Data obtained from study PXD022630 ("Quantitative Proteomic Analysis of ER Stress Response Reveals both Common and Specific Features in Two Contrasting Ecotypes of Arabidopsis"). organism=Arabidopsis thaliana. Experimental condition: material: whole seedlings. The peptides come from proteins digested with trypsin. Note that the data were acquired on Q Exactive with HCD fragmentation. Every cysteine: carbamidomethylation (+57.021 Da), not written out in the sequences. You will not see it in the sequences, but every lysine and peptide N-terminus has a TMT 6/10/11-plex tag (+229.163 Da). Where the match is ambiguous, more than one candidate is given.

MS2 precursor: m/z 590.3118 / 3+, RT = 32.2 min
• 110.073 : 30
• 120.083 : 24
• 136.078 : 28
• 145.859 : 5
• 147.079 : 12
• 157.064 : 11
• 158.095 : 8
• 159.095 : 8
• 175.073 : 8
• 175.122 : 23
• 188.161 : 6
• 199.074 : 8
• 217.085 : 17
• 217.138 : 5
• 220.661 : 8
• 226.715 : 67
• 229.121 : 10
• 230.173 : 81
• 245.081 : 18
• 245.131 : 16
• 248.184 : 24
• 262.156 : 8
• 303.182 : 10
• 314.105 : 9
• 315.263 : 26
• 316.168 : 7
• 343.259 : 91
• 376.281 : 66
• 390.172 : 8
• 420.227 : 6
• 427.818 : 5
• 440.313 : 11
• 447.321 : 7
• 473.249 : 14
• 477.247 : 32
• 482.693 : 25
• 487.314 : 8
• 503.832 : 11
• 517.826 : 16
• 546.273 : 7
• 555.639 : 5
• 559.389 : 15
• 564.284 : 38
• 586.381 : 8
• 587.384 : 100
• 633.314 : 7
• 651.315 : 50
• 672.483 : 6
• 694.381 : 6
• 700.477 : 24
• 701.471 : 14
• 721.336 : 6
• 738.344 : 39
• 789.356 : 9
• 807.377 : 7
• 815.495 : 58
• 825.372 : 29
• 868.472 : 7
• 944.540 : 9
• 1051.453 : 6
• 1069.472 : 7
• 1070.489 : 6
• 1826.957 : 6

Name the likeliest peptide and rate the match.
IPFLDESSSSGSASR
ID confidence: confident

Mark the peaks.
175.12 = y1, 262.16 = y2, 420.23 = y4, 477.25 = y5, 564.28 = y6, 651.32 = y7, 738.34 = y8, 825.37 = y9, 1069.47 = y11, 343.26 = b1, 440.31 = b2, 587.38 = b3, 700.48 = b4, 815.50 = b5, 944.54 = b6, 158.10 = y1-17, 245.13 = y2-17, 316.17 = y3-17, 546.27 = y6-18, 633.31 = y7-18, 721.34 = y8-17, 807.38 = y9-18, 1051.45 = y11-18, 315.26 = a1, 559.39 = a3, 672.48 = a4, 147.08 = SS-28 internal, 157.06 = SS-18 internal, 175.07 = SS internal, 199.07 = ES-18 internal, 217.09 = ES internal, 229.12 = LD internal, 245.08 = DE internal, 473.25 = PFLD internal, 120.08 = imm(F), 230.17 = cleaved tag, 701.47 = b4+i, 1070.49 = y11+i

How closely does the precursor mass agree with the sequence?
The calculated value is m/z 590.3020, and the resulting error is +16.6 ppm.

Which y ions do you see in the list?
y1, y2, y4, y5, y6, y7, y8, y9 and y11.

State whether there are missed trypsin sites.
None present.